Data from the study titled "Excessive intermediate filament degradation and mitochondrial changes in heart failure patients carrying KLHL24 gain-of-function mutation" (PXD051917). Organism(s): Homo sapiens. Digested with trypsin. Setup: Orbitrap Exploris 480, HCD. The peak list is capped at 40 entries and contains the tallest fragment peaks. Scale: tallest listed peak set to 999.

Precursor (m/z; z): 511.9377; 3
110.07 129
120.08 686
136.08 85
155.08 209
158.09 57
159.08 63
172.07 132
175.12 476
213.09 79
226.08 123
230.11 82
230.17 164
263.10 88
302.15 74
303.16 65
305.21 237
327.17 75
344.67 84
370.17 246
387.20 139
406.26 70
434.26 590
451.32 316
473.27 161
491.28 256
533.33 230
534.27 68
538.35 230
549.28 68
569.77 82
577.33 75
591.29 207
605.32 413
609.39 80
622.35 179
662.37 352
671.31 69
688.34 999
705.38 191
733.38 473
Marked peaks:
y(1)+ +R	175.12
y(3)+ +PD	387.20
y(4)+ +F	534.27
y(5)+ +G	591.29
y(6)+ +P	688.34
y(6)++	344.67
b(1)+ +(tmtpro)-E	434.26
b(2)+ +G	491.28
b(3)+ +N	605.32
b(4)+ +Q	733.38
y(1)-NH3+	158.09
y(3)-NH3+	370.17
y(6)-NH3+	671.31
b(2)-H2O+	473.27
a(1)+	406.26
a(3)+	577.33
a(4)+	705.38
internal PG	155.08
internal GN	172.07
internal PD	213.09
internal PGF	302.15
imm F	120.08
tag ion	305.21
Best hit: (tmtpro)-EGNQIPGFPDR
Chance of being right: 0.99
Modifications: a TMTpro tag on the N-terminus
Formula: C61[13C]7H105N17[15N]2O21
Error: +0.3 ppm
Backbone bonds with an ion: 9 of 10
Species: Homo sapiens
Order not fixed by the main ion series: P9-D10